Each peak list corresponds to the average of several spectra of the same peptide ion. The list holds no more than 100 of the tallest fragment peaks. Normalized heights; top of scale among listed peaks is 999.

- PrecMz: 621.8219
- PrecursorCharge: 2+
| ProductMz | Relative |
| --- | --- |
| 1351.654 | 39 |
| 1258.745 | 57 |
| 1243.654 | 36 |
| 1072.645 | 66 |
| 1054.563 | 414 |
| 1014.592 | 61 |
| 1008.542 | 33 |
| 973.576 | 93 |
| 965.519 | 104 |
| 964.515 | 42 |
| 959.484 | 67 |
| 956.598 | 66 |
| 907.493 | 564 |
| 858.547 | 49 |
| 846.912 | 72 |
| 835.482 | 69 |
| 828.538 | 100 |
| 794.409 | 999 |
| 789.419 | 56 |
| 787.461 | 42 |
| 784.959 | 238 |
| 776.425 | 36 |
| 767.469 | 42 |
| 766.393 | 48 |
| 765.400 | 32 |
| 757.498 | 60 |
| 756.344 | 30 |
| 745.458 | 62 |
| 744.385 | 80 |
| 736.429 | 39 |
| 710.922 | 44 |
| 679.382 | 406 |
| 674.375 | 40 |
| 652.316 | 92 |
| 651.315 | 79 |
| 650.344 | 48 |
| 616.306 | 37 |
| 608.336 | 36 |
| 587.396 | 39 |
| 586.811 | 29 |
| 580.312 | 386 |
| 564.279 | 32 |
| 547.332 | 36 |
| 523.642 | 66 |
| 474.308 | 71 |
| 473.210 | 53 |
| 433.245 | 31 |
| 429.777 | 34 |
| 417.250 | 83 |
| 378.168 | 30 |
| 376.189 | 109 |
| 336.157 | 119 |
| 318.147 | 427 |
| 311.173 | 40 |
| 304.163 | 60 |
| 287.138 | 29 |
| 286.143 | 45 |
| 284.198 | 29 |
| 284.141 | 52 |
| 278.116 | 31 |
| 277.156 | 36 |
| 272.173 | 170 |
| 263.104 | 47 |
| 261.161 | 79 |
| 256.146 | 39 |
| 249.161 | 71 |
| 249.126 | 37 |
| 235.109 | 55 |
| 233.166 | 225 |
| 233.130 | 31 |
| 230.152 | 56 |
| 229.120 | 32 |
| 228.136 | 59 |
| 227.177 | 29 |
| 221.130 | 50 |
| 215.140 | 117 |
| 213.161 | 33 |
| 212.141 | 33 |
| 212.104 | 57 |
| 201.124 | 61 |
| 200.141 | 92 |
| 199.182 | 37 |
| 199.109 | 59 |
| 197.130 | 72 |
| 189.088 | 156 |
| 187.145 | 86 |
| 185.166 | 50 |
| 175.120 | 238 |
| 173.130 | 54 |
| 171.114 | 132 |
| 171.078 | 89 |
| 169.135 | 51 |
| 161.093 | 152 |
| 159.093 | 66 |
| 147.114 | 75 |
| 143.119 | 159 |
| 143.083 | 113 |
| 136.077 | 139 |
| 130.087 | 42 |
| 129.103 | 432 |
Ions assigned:
mz,ion
175.120,y1 +R
304.163,y2 +E
417.250,y3 +I
580.312,y4 +Y
679.382,y5 +V
794.409,y6 +D
907.493,y7 +L
1054.563,y8 +F
189.088,b2 +ST
336.157,b3 +F
287.138,y2-NH3
171.078,b2-H2O
318.147,b3-H2O
161.093,a2
201.124,internal-LD-CO
221.130,internal-TF-CO
229.120,internal-LD
233.166,internal-FL-CO
249.126,internal-TF
249.161,internal-YI-CO
261.161,internal-FL
277.156,internal-YI
376.189,internal-FLD
378.168,internal-DVY
136.077,Imm-Y
ID: STFLDVYIER [99%]
Theoretical neutral mass: 1241.6292 Da
Intensity explained: 50%
Bond coverage: 8 of 9
Protein match: Formate acetyltransferase 1 (pflB, P09373)
Residues: 281-290
Protein's organism: Escherichia coli
Order taken from the database: S1-T2

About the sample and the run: Sample: Escherichia coli. Peptide fragmentation: HCD.